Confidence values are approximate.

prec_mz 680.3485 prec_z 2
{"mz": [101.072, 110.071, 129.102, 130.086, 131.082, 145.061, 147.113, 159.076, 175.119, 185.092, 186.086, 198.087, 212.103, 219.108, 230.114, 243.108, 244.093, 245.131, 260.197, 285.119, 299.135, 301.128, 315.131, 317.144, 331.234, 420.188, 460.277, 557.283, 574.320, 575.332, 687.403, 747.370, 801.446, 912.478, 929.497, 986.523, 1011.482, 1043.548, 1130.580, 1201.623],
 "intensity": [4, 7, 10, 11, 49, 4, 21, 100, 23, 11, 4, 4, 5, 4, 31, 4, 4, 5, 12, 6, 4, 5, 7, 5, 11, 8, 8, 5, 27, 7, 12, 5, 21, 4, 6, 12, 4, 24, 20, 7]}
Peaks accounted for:
147.11	y1
260.20	y2
331.23	y3
460.28	y4
574.32	y5
687.40	y6
801.45	y7
929.50	y8
986.52	y9
1043.55	y10
1130.58	y11
1201.62	y12
159.08	b2
230.11	b3
317.14	b4
129.10	y1-H2O
130.09	y1-NH3
912.48	y8-NH3
212.10	b3-H2O
299.14	b4-H2O
131.08	a2
145.06	int(SG)
186.09	int(GQ)
243.11	int(QN)
244.09	int(NE)
315.13	int(NEA)
101.07	Imm-Q
Best candidate: SAASGGQNINEALK
Confidence: 99%
Other contenders: none
Modified residues: none; Chemical formula: C55H94N18O22; Calculated monoisotopic mass: 1358.6790 Da; Intensity explained: 82%; Backbone bonds with an ion: 12 of 13; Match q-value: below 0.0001; Source protein: EFHB C-terminal EF-hand domain-containing protein (CHLRE_18g749947v5, A0A2K3CNK8); Measured neutral mass: 1358.682 Da; Order not shown by the fragments: S1-A2

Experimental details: Species of origin: Chlamydomonas reinhardtii. The sample: strain: 21gr (CC-1690, mt+); genotype: wild type; material: cilia. The sample was digested using trypsin. Instrument: Q Exactive HF (fragmentation by HCD).